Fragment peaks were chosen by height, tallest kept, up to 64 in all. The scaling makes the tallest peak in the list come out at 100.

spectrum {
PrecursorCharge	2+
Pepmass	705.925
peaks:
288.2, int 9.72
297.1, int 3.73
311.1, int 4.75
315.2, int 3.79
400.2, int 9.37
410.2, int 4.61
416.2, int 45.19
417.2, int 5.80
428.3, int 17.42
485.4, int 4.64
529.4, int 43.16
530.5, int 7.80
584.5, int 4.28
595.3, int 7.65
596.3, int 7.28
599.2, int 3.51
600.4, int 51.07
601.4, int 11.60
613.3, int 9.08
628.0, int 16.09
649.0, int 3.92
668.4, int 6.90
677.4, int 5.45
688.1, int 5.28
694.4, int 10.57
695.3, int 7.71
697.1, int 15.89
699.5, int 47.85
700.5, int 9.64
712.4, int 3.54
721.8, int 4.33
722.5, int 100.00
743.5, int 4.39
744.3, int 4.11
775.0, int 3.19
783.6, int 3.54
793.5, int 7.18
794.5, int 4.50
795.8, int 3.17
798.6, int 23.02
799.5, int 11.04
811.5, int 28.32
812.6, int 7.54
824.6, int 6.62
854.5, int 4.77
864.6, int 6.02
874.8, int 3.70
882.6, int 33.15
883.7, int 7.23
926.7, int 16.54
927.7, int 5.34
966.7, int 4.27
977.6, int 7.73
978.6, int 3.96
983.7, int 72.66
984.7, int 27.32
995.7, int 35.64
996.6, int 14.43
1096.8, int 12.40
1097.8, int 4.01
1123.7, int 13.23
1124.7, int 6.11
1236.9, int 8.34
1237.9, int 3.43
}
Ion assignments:
y2 +LR 288.2
y3 +Q 416.2
y4 +L 529.4
y5 +A 600.4
y6 +V 699.5
y7 +V 798.6
y8 +Q 926.7
y9 +G 983.7
y10 +L 1096.8
y11^2 +A 584.5
y12^2 +S 628.0
y13^2 +V 677.4
b4 315.2
b5 +L 428.3
b6 +G 485.4
b7 +Q 613.3
b8 +V 712.4
b9 +V 811.5
b10 +A 882.6
b11 +L 995.7
b12 +Q 1123.7
y9-NH3 966.7
b4-H2O 297.1
b5-H2O 410.2
b7-H2O 595.3
b8-H2O 694.4
b9-H2O 793.5
b10-H2O 864.6
b11-H2O 977.6
a9 783.6
a10 854.5
a5 or y7^2 400.2
b13 or y12-H2O 1236.9
prec-H2O^2 697.1
y3+i 417.2
y4+i 530.5
y5+i 601.4
y6+i 700.5
y7+i 799.5
b9+i 812.6
b10+i 883.7
y8+i 927.7
y9+i 984.7
b11+i 996.6
y10+i 1097.8
b12+i 1124.7
Top hit: GVSALGQVVALQLR
Est. probability: 99%
Molecular formula: C62H111N19O18; Explained intensity: 80%; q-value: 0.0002

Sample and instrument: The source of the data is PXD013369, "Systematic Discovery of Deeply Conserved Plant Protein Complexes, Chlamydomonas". The sample was sourced from Chlamydomonas reinhardtii. Sample details: run type: fraction series; strain: UTEX 2337 (cell wall-less); material: whole cells; extract: nuclear extract (CelLytic PN kit); method: size exclusion fractionation (BioSep-SEC-s4000), Orbitrap Fusion; fraction: 27. Enzyme: trypsin. Fragment tolerance: 0.5 m/z.